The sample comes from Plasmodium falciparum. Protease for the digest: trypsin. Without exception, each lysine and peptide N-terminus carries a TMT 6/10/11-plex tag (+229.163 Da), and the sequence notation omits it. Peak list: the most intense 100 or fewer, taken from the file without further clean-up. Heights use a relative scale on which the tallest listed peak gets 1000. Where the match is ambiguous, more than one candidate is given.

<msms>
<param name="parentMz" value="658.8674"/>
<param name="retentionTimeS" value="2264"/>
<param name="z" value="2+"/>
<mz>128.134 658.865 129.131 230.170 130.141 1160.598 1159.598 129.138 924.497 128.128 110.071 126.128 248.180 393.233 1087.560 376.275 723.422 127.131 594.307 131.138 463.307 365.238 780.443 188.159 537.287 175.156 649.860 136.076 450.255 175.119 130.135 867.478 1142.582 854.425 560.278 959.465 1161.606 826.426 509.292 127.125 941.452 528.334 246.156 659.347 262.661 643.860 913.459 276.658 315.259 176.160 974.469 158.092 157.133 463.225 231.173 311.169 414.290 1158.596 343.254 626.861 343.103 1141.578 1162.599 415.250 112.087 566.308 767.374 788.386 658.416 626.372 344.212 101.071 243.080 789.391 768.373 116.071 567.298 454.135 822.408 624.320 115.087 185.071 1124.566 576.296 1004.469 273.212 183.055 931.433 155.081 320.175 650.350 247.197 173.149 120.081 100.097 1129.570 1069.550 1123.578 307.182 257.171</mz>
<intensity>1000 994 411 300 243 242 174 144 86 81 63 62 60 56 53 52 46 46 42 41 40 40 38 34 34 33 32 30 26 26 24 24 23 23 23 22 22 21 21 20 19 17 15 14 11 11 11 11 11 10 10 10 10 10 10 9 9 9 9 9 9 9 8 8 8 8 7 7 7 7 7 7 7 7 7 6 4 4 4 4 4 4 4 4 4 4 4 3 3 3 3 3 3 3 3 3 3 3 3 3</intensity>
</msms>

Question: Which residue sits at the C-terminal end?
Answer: Lysine, written K.

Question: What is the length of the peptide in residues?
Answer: Residue count: 8.

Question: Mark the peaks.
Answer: 376.275 y1; 463.307 y2; 626.372 y3; 723.422 y4; 780.443 y5; 867.478 y6; 924.497 y7; 393.233 b1; 450.255 b2; 537.287 b3; 594.307 b4; 854.425 b6; 941.452 b7; 576.296 b4-H2O; 365.238 a1; 509.292 a3; 826.426 a6; 913.459 a7; 649.860 precursor-H2O++; 650.350 precursor-NH3++; 658.865 precursor++; 136.076 immonium Y; 230.170 intact tag; 126.128 tag reporter; 127.125 tag reporter; 127.131 tag reporter; 128.128 tag reporter; 128.134 tag reporter; 129.131 tag reporter; 129.138 tag reporter; 130.135 tag reporter; 130.141 tag reporter; 131.138 tag reporter; 231.173 intact tag iso1

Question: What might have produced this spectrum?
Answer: YGSGPYSK
Probability correct: 99%
Also possible: none

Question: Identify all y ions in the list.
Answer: y1, y2, y3, y4, y5, y6 and y7.

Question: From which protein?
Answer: 26S protease regulatory subunit 7, putative (PF3D7_1311500, Q8IEK3), residues 23 to 30.